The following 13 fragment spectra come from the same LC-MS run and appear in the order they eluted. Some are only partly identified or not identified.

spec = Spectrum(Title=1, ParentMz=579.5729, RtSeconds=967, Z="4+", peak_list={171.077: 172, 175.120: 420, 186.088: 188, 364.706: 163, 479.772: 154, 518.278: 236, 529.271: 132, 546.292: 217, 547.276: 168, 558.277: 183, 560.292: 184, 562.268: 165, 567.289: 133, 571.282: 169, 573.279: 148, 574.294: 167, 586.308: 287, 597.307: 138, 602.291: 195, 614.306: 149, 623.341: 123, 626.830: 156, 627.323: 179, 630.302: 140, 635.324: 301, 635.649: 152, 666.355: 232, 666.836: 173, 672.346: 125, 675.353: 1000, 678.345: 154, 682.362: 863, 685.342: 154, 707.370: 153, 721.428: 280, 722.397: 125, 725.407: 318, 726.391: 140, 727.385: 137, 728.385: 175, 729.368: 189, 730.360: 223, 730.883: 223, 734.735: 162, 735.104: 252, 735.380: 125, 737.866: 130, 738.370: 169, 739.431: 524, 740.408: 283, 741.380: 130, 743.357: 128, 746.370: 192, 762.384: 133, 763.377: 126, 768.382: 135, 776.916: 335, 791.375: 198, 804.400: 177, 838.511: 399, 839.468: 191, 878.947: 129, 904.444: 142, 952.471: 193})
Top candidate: unknown
Observed mass: 2314.262 Da

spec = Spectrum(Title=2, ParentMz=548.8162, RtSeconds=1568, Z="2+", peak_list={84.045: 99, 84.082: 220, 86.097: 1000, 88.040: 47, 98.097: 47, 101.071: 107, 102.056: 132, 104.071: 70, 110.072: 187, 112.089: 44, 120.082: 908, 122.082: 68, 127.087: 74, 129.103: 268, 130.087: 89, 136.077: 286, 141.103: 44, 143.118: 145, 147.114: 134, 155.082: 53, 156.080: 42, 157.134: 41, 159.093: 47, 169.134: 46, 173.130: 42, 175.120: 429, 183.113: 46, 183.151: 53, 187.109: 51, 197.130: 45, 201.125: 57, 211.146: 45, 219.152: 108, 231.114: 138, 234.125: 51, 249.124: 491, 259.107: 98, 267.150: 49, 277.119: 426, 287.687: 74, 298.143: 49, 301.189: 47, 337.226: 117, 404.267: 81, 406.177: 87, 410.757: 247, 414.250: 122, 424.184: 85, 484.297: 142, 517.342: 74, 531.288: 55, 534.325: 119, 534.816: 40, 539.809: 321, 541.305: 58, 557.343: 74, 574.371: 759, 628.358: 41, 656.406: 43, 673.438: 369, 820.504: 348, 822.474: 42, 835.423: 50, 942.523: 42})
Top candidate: EFFVGLSK[+14.0157]R
Confidence: 85%
Explained intensity: 67% | Protein's organism: Homo sapiens | Observed mass: 1095.618 Da
Annotation:
m/z 84.045: imm E-18
m/z 86.097: imm L/I
m/z 102.056: a1
m/z 112.089: imm R-17
m/z 120.082: imm F
m/z 173.130: internal LS-28
m/z 175.120: y1
m/z 183.113: internal LS-18
m/z 201.125: internal LS
m/z 249.124: a2
m/z 259.107: b2-18
m/z 277.119: b2
m/z 287.687: y5^2+
m/z 337.226: y6^2+
m/z 404.267: y3
m/z 406.177: b3-18
m/z 410.757: y7^2+
m/z 424.184: b3
m/z 484.297: y8^2+
m/z 517.342: y4
m/z 539.809: prec-18^2+
m/z 557.343: y5-17
m/z 574.371: y5
m/z 656.406: y6-17
m/z 673.438: y6
m/z 820.504: y7

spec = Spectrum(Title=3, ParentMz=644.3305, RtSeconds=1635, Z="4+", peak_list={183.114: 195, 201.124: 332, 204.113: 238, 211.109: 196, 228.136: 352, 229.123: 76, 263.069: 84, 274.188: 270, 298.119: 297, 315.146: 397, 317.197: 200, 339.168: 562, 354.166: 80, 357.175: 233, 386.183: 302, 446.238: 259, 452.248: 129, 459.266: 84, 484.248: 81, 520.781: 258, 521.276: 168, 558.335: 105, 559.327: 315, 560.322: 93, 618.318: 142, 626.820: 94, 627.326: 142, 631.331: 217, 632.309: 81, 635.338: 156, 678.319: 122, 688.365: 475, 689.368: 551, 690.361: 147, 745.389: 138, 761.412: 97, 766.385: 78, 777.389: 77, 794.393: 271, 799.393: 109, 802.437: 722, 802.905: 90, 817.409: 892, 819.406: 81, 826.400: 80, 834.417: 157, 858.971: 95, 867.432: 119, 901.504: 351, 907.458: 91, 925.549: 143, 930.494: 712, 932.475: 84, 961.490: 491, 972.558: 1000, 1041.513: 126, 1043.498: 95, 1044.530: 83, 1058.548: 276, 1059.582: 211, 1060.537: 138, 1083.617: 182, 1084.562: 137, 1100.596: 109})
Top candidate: TRPEFYLNSYM[+15.9949]NK[+14.0157]QDVVNAVR
Confidence: 30%
Also possible: TRPEFYLNSYM[+15.9949]NKQD[+14.0157]VVNAVR (10%)
Observed mass: 2573.293 Da
Annotation, assuming the first:
m/z 274.188: y2
m/z 459.266: y4
m/z 484.248: b4
m/z 558.335: y5
m/z 631.331: b5
m/z 745.389: y13-64^2+
m/z 766.385: a6
m/z 777.389: y13^2+
m/z 794.393: b6
m/z 834.417: y14^2+
m/z 907.458: b7

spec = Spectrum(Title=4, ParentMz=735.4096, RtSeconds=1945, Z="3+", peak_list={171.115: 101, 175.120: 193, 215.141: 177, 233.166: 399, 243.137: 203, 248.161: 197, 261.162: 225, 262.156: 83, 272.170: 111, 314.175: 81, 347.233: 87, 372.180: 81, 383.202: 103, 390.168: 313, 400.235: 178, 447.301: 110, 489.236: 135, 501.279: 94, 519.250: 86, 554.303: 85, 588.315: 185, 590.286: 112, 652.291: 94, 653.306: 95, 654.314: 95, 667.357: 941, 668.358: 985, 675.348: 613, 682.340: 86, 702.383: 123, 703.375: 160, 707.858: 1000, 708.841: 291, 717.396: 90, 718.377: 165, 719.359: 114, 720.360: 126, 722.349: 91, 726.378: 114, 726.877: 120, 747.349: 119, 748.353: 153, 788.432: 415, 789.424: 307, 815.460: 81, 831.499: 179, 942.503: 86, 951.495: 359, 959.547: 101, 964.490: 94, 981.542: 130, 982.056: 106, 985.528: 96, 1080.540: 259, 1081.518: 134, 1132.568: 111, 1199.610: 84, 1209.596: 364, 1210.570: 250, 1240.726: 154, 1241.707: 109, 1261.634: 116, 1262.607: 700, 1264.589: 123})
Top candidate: LEAELAAHEPAIQGVLDTGK[+14.0157]K
Confidence: 35%
Observed mass: 2203.207 Da
Annotation:
m/z 215.141: a2
m/z 243.137: b2
m/z 314.175: b3
m/z 447.301: y4
m/z 789.424: y15^2+
m/z 831.499: y8
m/z 959.547: y9
m/z 964.490: b9
m/z 981.542: y19^2+
m/z 1132.568: b11
m/z 1240.726: y12

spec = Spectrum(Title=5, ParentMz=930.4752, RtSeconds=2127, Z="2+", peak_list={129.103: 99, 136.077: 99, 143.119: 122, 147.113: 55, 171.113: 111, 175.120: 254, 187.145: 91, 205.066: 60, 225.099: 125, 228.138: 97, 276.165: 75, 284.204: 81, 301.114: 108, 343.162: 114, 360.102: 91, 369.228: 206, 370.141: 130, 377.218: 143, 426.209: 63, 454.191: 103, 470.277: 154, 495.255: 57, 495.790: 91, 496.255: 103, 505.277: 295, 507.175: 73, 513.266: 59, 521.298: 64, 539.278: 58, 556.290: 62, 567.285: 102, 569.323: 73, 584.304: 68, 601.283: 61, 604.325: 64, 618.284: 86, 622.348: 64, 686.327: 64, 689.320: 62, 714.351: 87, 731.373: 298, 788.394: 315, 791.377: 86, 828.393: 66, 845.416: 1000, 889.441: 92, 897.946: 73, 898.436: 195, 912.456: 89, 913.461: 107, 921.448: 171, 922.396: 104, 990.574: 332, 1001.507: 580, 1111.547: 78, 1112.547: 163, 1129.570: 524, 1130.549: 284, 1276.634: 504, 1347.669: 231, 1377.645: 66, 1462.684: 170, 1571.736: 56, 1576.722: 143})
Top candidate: GLLNDAFQK[+27.9949]GGPEGATTR
Confidence: 90%
Explained intensity: 59% | Protein's organism: Homo sapiens | Observed mass: 1858.936 Da
Annotation:
m/z 143.119: a2
m/z 171.113: b2
m/z 175.120: y1
m/z 276.165: y2
m/z 301.114: internal NDA
m/z 343.162: internal LND
m/z 377.218: y3
m/z 495.255: b5-18
m/z 505.277: y5
m/z 513.266: b5
m/z 556.290: b11-18^2+
m/z 567.285: b6-17
m/z 584.304: b6
m/z 714.351: b7-17
m/z 731.373: b7
m/z 788.394: y8
m/z 828.393: y9-17
m/z 845.416: y9
m/z 1001.507: y10
m/z 1111.547: b11-18
m/z 1112.547: b11-17
m/z 1129.570: b11
m/z 1276.634: y12
m/z 1347.669: y13
m/z 1462.684: y14
m/z 1576.722: y15

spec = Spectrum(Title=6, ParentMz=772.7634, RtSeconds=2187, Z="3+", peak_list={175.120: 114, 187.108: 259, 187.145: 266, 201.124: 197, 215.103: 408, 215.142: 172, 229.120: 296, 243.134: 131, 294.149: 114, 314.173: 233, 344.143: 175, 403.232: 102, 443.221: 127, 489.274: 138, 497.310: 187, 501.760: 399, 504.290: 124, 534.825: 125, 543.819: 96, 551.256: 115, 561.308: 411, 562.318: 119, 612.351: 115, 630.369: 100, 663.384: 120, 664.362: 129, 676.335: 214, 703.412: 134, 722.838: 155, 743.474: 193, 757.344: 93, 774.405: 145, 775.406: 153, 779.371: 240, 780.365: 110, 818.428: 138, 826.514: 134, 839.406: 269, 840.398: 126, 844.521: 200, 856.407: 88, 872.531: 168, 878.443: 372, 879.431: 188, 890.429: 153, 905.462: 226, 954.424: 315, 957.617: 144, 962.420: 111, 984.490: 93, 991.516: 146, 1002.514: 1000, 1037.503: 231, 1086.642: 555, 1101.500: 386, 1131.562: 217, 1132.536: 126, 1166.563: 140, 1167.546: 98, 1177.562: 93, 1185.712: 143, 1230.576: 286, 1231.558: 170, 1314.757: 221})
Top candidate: TLTGK[+28.0313]TITLEVEPSDTIENVK
Confidence: 80%
Observed mass: 2315.268 Da
Annotation:
m/z 187.145: a2
m/z 215.142: b2
m/z 489.274: y4
m/z 501.760: y9^2+
m/z 534.825: b10-18^2+
m/z 543.819: b10^2+
m/z 703.412: y6
m/z 743.474: b7
m/z 818.428: y7
m/z 826.514: b8-18
m/z 844.521: b8
m/z 905.462: y8
m/z 957.617: b9
m/z 984.490: y9-18
m/z 1002.514: y9
m/z 1086.642: b10
m/z 1131.562: y10
m/z 1185.712: b11
m/z 1314.757: b12

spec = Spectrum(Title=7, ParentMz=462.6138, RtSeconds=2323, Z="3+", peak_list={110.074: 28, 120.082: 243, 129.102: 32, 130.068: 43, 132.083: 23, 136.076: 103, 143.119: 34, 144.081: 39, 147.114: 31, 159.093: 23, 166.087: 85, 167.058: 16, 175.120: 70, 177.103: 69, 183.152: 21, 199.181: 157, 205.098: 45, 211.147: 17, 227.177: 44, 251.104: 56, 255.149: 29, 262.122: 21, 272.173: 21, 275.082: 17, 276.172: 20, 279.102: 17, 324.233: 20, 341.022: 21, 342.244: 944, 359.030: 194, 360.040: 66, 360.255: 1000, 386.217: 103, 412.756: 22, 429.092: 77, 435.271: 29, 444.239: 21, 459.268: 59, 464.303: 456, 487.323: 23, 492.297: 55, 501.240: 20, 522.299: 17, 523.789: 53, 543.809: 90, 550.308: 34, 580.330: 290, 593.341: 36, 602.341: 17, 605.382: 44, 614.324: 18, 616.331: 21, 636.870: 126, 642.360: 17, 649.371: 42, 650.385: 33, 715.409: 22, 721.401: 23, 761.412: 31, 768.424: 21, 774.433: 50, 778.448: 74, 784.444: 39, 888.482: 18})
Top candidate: LLIEK[+28.0313]FIDNPR
Confidence: 80%
Observed mass: 1384.820 Da
Annotation:
m/z 120.082: imm F
m/z 175.120: y1
m/z 199.181: a2
m/z 227.177: b2
m/z 255.149: y2-17
m/z 272.173: y2
m/z 386.217: y3
m/z 459.268: y7^2+
m/z 492.297: b8-17^2+
m/z 501.240: y4
m/z 523.789: y8^2+
m/z 580.330: y9^2+
m/z 614.324: y5
m/z 636.870: y10^2+

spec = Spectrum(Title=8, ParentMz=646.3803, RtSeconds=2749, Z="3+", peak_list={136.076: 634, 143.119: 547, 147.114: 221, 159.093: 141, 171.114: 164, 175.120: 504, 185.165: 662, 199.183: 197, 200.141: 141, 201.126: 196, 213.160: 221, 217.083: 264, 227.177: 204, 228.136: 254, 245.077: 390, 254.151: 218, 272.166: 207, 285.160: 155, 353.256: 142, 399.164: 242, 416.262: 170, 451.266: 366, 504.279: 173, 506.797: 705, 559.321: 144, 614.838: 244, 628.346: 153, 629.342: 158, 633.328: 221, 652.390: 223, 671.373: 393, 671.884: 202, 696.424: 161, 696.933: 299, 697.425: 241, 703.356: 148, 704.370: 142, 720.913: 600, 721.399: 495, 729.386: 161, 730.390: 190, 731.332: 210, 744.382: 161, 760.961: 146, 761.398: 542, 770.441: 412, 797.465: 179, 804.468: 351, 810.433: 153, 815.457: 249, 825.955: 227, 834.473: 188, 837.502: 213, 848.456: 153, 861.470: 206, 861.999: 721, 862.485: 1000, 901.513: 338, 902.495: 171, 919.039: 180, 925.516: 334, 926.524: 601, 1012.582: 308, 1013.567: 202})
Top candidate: no reliable match
Observed mass: 1936.119 Da

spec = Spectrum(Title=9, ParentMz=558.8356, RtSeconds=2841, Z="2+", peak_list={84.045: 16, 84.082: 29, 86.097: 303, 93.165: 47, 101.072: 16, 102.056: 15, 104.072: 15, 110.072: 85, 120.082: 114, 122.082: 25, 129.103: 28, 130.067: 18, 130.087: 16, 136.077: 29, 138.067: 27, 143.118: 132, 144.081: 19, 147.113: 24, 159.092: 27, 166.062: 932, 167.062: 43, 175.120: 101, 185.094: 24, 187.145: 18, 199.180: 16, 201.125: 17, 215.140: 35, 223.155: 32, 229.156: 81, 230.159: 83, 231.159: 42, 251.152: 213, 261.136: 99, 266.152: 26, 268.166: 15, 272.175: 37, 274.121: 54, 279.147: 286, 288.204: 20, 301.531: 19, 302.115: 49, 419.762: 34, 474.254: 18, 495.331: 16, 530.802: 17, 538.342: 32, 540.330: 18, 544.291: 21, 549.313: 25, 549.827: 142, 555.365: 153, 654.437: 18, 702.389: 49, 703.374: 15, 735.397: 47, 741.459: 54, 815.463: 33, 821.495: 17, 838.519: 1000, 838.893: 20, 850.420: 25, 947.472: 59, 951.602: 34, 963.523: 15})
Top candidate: [+27.9949]-HLPSVPGLLR
Confidence: 85%
Explained intensity: 71% | Protein's organism: Homo sapiens | Observed mass: 1115.657 Da
Annotation:
m/z 86.097: imm L/I
m/z 110.072: imm H
m/z 138.067: a1
m/z 166.062: b1
m/z 175.120: y1
m/z 185.094: internal PS
m/z 251.152: a2
m/z 261.136: b2-18
m/z 268.166: internal PGL
m/z 279.147: b2
m/z 288.204: y2
m/z 419.762: y8^2+
m/z 538.342: y5-17
m/z 544.291: b5-18
m/z 549.827: prec-18^2+
m/z 555.365: y5
m/z 654.437: y6
m/z 741.459: y7
m/z 821.495: y8-17
m/z 838.519: y8
m/z 951.602: y9

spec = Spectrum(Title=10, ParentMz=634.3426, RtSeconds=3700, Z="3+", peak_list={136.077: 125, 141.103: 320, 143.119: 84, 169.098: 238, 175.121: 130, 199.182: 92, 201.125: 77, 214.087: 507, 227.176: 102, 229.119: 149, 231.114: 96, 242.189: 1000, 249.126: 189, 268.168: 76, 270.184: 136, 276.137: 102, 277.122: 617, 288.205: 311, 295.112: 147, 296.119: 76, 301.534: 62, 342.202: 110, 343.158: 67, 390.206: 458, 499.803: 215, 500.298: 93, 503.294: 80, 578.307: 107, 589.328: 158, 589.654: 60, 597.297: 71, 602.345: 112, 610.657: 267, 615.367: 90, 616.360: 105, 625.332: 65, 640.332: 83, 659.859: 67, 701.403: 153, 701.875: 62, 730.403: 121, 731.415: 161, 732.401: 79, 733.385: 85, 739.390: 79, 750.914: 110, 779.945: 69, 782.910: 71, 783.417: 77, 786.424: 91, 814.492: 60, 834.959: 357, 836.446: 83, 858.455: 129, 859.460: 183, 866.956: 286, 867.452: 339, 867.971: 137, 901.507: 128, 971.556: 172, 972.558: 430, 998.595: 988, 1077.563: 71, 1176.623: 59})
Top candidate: APPAVM[+15.9949]AAVDQALK[+14.0157]EFGR
Confidence: 15%
Also possible: APPAVM[+15.9949]AAVD[+14.0157]QALKEFGR (15%); APPAVM[+15.9949]AAVDQALKE[+14.0157]FGR (5%)
Observed mass: 1900.006 Da
Annotation, assuming the first:
m/z 141.103: a2
m/z 169.098: b2
m/z 175.121: y1
m/z 578.307: y16^3+
m/z 610.657: y17^3+
m/z 659.859: y12^2+
m/z 733.385: y13^2+
m/z 750.914: y14-64^2+
m/z 782.910: y14^2+
m/z 783.417: y14^2+ isotope
m/z 834.959: y16-64^2+
m/z 858.455: y16-17^2+
m/z 866.956: y16^2+
m/z 867.452: y16^2+ isotope
m/z 1077.563: y9
m/z 1176.623: y10

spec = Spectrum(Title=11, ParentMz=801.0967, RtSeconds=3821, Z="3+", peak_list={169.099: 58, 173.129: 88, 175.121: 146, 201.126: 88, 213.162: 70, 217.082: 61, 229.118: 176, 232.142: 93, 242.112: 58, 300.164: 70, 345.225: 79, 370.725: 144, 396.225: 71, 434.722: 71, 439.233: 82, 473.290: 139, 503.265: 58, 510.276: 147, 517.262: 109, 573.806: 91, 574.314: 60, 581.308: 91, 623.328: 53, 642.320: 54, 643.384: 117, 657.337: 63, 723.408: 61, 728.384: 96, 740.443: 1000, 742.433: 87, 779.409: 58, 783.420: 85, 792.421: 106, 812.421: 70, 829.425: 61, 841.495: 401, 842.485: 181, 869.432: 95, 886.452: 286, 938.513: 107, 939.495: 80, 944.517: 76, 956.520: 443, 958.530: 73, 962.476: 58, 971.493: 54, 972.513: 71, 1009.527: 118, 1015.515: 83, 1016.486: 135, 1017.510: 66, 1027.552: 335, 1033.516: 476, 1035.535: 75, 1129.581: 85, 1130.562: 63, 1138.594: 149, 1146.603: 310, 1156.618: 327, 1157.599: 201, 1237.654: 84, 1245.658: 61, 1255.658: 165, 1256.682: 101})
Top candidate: [+27.9949]-APANKAFTGFIVEADTPGIQIGR
Confidence: 70%
Also possible: APANK[+27.9949]AFTGFIVEADTPGIQIGR (15%)
Protein's organism: Homo sapiens | Observed mass: 2400.268 Da
Annotation, assuming the first:
m/z 169.099: a2
m/z 175.121: y1
m/z 201.126: internal VE-28
m/z 213.162: internal IV
m/z 217.082: internal DT
m/z 229.118: internal VE
m/z 232.142: y2
m/z 345.225: y3
m/z 370.725: y7^2+
m/z 396.225: internal PGIQ
m/z 434.722: b9-18^2+
m/z 473.290: y4
m/z 510.276: b5
m/z 517.262: b10^2+
m/z 573.806: b11^2+
m/z 581.308: b6
m/z 623.328: b12^2+
m/z 643.384: y6
m/z 723.408: y7-17
m/z 728.384: b7
m/z 740.443: y7
m/z 829.425: b8
m/z 841.495: y8
m/z 869.432: b9-17
m/z 886.452: b9
m/z 938.513: y9-18
m/z 939.495: y9-17
m/z 956.520: y9
m/z 1009.527: y10-18
m/z 1015.515: b10-18
m/z 1016.486: b10-17
m/z 1027.552: y10
m/z 1033.516: b10
m/z 1129.581: b11-17
m/z 1138.594: y11-18
m/z 1146.603: b11
m/z 1156.618: y11
m/z 1237.654: y12-18
m/z 1245.658: b12
m/z 1255.658: y12

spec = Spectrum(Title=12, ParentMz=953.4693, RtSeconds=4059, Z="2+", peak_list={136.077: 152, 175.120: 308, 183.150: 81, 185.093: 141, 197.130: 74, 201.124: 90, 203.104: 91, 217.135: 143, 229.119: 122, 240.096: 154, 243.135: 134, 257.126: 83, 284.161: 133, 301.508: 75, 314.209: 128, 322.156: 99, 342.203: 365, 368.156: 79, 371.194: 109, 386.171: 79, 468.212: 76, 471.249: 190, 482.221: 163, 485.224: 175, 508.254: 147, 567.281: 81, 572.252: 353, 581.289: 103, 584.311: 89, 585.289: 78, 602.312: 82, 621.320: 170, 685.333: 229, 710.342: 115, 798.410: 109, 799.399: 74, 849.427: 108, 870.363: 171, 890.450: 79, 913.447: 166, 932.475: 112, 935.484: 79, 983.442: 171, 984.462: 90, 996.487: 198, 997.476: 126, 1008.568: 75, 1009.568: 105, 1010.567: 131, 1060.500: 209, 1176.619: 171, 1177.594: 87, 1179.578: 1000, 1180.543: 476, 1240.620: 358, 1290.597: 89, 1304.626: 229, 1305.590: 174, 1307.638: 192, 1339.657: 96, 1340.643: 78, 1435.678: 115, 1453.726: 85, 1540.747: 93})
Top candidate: [+27.9949]-TVIEQQPVLC[+57.0215]EVFC[+57.0215]R
Confidence: 85%
Explained intensity: 36% | Observed mass: 1904.924 Da
Annotation:
m/z 175.120: y1
m/z 201.124: a2
m/z 229.119: b2
m/z 314.209: a3
m/z 342.203: b3
m/z 368.156: internal EQQ-18
m/z 371.194: internal IEQ
m/z 386.171: internal EQQ
m/z 471.249: b4
m/z 482.221: y3
m/z 581.289: y4
m/z 710.342: y5
m/z 870.363: y6
m/z 983.442: y7
m/z 1179.578: y9
m/z 1290.597: y10-17
m/z 1307.638: y10
m/z 1435.678: y11

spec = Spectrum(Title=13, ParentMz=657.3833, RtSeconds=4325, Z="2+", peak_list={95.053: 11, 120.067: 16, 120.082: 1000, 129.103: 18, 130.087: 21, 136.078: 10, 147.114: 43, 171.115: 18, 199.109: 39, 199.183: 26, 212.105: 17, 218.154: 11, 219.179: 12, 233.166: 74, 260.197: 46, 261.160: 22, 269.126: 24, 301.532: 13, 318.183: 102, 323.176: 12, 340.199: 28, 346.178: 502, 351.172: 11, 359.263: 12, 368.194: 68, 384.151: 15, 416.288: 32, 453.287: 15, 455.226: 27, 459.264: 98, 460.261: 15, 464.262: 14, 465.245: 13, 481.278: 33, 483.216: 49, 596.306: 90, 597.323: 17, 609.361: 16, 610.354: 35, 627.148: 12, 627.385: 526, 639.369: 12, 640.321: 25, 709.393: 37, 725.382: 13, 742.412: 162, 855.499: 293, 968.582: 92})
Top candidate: [+27.9949]-GLFIIDPNGVIK
Confidence: 90%
Explained intensity: 87% | Protein's organism: Homo sapiens | Observed mass: 1312.752 Da
Annotation:
m/z 120.082: imm F
m/z 129.103: y1-18
m/z 130.087: y1-17
m/z 147.114: y1
m/z 171.115: a2
m/z 199.109: b2
m/z 212.105: internal PN
m/z 233.166: internal LF-28
m/z 260.197: y2
m/z 261.160: internal LF
m/z 269.126: internal PNG
m/z 318.183: a3
m/z 346.178: b3
m/z 359.263: y3
m/z 368.194: internal PNGV
m/z 384.151: internal DPNG
m/z 416.288: y4
m/z 459.264: b4
m/z 481.278: internal PNGVI
m/z 610.354: y6-17
m/z 627.385: y6
m/z 725.382: y7-17
m/z 742.412: y7
m/z 855.499: y8
m/z 968.582: y9

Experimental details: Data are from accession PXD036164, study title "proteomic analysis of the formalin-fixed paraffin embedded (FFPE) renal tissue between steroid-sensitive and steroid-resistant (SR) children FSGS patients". In terms of species, the sample is from Homo sapiens. Pediatric focal segmental glomerulosclerosis patients were compared by steroid response to find proteins and pathways linked to steroid resistance. Formalin-fixed paraffin-embedded renal biopsies from steroid-sensitive and steroid-resistant patients were profiled by label-free LC-MS/MS proteomics. The sample: material: kidney biopsy, formalin-fixed paraffin-embedded; clinical group: focal segmental glomerulosclerosis (children). The protein sample was treated with trypsin for digestion. Acquisition: HCD on Q Exactive HF.